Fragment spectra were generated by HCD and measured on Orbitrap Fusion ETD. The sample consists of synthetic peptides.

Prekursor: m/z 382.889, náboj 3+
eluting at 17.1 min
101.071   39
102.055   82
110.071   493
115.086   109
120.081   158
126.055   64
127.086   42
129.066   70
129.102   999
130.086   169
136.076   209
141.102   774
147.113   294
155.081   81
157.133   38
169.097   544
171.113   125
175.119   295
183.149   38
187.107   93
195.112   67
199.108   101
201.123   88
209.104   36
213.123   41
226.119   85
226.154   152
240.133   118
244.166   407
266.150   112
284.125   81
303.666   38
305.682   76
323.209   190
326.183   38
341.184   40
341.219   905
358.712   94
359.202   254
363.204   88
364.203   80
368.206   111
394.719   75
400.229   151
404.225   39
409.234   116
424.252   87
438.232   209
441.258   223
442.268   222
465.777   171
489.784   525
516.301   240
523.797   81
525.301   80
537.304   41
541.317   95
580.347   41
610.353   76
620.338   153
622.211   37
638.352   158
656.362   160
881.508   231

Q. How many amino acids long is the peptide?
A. Residues: 11.

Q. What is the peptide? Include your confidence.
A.
#1 PAPPKDVTPPK 99%

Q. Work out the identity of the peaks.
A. 147.113 [y(1)] | 244.166 [y(2)] | 341.219 [y(3)] | 171.113 [y(3)(2+)] | 442.268 [y(4)] | 656.362 [y(6)] | 881.508 [y(8)] | 441.258 [y(8)(2+)] | 489.784 [y(9)(2+)] | 525.301 [y(10)(2+)] | 169.097 [b(2)] | 266.150 [b(3)] | 363.204 [b(4)] | 303.666 [b(6)(2+)] | 129.102 [y(1)-H2O] | 130.086 [y(1)-NH3] | 226.154 [y(2)-H2O] | 323.209 [y(3)-H2O] | 424.252 [y(4)-H2O] | 213.123 [y(4)-NH3(2+)] | 638.352 [y(6)-H2O] | 516.301 [y(10)-H2O(2+)] | 394.719 [b(8)-H2O(2+)] | 141.102 [a(2)] | 195.112 [internal-PP] | 199.108 [internal-TP] | 201.123 [internal-VT] | 341.184 [internal-PKD] | 438.232 [internal-PPKD] | 537.304 [internal-PPKDV]

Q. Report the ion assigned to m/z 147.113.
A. m/z 147.113: y(1), the last residue (K), charge 1+.